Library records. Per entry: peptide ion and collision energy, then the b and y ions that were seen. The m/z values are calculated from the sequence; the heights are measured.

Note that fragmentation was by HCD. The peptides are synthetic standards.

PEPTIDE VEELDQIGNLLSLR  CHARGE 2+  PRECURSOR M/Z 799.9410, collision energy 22
175.12 16.0 [y1]
229.12 22.7 [b2]
288.20 11.8 [y2]
358.16 25.9 [b3]
375.24 51.6 [y3]
471.24 17.2 [b4]
488.32 18.0 [y4]
586.27 14.9 [b5]
685.89 16.5 [y12²⁺]
714.33 20.3 [b6]
750.41 9.7 [y13²⁺]
772.47 100.0 [y7]
827.41 42.9 [b7]
884.44 10.2 [b8]
885.55 30.5 [y8]
1013.61 18.9 [y9]
1111.56 9.0 [b10]
1128.64 27.5 [y10]
1224.65 16.4 [b11]
1241.72 13.6 [y11]
1370.76 9.8 [y12]

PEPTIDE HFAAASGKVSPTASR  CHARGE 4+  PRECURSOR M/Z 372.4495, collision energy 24
167.10 1.3 [y3²⁺]
175.12 24.0 [y1]
214.11 1.4 [b4²⁺]
249.63 2.5 [b5²⁺]
262.15 31.3 [y2]
266.15 9.5 [y5²⁺]
285.13 22.9 [b2]
293.14 1.9 [b6²⁺]
333.19 100.0 [y3]
356.17 30.4 [b3]
385.54 1.6 [b12³⁺]
385.70 5.9 [b8²⁺]
423.25 4.8 [y8²⁺]
427.21 78.7 [b4]
434.24 32.8 [y4]
435.24 16.1 [b9²⁺]
438.23 4.2 [b14³⁺]
478.75 77.7 [b10²⁺]
495.27 26.6 [y10²⁺]
498.25 32.5 [b5]
530.79 5.9 [y11²⁺]
531.29 17.3 [y5]
566.31 2.2 [y12²⁺]
577.80 4.0 [b12²⁺]
618.32 8.9 [y6]
642.30 4.0 [b7]
717.39 8.4 [y7]

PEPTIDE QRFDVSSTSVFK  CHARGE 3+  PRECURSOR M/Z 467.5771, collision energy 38
147.11 30.1 [y1]
197.13 4.7 [y3²⁺]
274.13 3.8 [b4²⁺]
285.17 7.2 [b2]
294.18 35.7 [y2]
393.25 5.6 [y3]
432.24 2.2 [b3]
480.28 13.4 [y4]
547.26 100.0 [b4]
581.33 9.5 [y5]
646.33 11.4 [b5]
668.36 9.2 [y6]
755.39 8.6 [y7]

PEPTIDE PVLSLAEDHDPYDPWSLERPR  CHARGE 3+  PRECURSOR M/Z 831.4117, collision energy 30
175.12 10.4 [y1]
197.13 47.0 [b2]
272.17 5.3 [y2]
310.21 17.7 [b3]
397.24 13.7 [b4]
428.27 4.1 [y3]
520.79 100.0 [y8²⁺]
581.37 4.2 [b6]
708.36 65.8 [y11²⁺]
765.87 4.9 [y12²⁺]
775.36 5.2 [b14²⁺]
825.44 25.3 [b8]
834.40 21.9 [y13²⁺]
891.91 10.4 [y14²⁺]
956.43 11.4 [y15²⁺]
962.49 10.8 [b9]
991.95 21.8 [y16²⁺]
1040.56 29.8 [y8]
1048.50 16.6 [y17²⁺]
1077.52 14.0 [b10]
1092.01 24.4 [y18²⁺]
1148.55 28.7 [y19²⁺]
1415.71 11.7 [y11]
1452.66 11.9 [b13]

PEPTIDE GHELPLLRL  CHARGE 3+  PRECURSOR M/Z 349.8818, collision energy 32
132.10 1.9 [y1]
195.09 51.3 [b2]
288.20 68.8 [y2]
324.13 93.1 [b3]
401.29 100.0 [y3]
437.21 47.9 [b4]
514.37 35.3 [y4]
534.27 7.0 [b5]
611.42 3.8 [y5]

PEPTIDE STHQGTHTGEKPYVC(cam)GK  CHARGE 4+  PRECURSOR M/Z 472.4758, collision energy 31
147.11 14.2 [y1]
189.09 29.6 [b2]
204.13 18.1 [y2]
326.15 16.3 [b3]
362.18 89.6 [y6²⁺]
364.16 46.8 [y3]
375.17 15.1 [b7²⁺]
421.20 52.7 [b12³⁺]
425.88 19.6 [y11³⁺]
454.20 15.9 [b4]
463.23 41.4 [y4]
475.56 11.5 [b13³⁺]
478.57 21.0 [y13³⁺]
518.73 17.7 [b10²⁺]
519.26 14.6 [y9²⁺]
561.92 21.0 [b15³⁺]
566.94 100.0 [y15³⁺]
569.78 80.5 [y10²⁺]
580.93 9.9 [b16³⁺]
582.77 12.7 [b11²⁺]
612.27 18.9 [b6]
626.30 38.3 [y5]
638.31 12.7 [y11²⁺]
717.35 16.0 [y13²⁺]
723.35 81.2 [y6]
781.38 11.3 [y14²⁺]

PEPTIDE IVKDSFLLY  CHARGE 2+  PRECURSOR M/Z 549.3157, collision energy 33
182.08 100.0 [y1]
213.16 10.7 [b2]
295.17 53.9 [y2]
341.25 2.2 [b3]
345.69 1.7 [b6²⁺]
402.24 2.3 [b7²⁺]
456.28 10.4 [b4]
543.31 4.2 [b5]
690.38 50.8 [b6]
803.47 79.4 [b7]
885.47 28.0 [y7]
916.55 14.5 [b8]
984.54 7.0 [y8]

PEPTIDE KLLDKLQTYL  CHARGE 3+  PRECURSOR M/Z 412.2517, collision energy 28
132.10 100.0 [y1]
242.19 12.8 [b2]
295.17 7.9 [y2]
355.27 11.8 [b3]
356.24 3.6 [b6²⁺]
420.27 7.7 [b7²⁺]
470.30 27.0 [b4]
470.79 18.2 [b8²⁺]
598.39 6.7 [b5]
711.48 11.1 [b6]
839.53 12.4 [b7]
940.58 8.1 [b8]

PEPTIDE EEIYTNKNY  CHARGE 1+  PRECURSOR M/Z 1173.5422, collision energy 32
182.08 3.3 [y1]
259.09 100.0 [b2]
296.12 12.9 [y2]
372.18 80.0 [b3]
424.22 57.2 [y3]
535.24 20.0 [b4]
538.26 32.3 [y4]
636.29 15.4 [b5]
639.31 36.9 [y5]
750.33 6.3 [b6]
802.37 23.7 [y6]
878.43 10.2 [b7]
915.46 9.6 [y7]
992.47 31.4 [b8]

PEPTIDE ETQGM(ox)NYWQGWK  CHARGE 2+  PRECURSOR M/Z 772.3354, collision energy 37
147.11 66.7 [y1]
231.10 4.9 [b2]
333.19 32.1 [y2]
390.21 100.0 [y3]
416.18 3.8 [b4]
518.27 43.3 [y4]
704.35 55.5 [y5]
867.41 24.5 [y6]
981.46 22.4 [y7]
1128.49 1.9 [y8]
1185.51 9.0 [y9]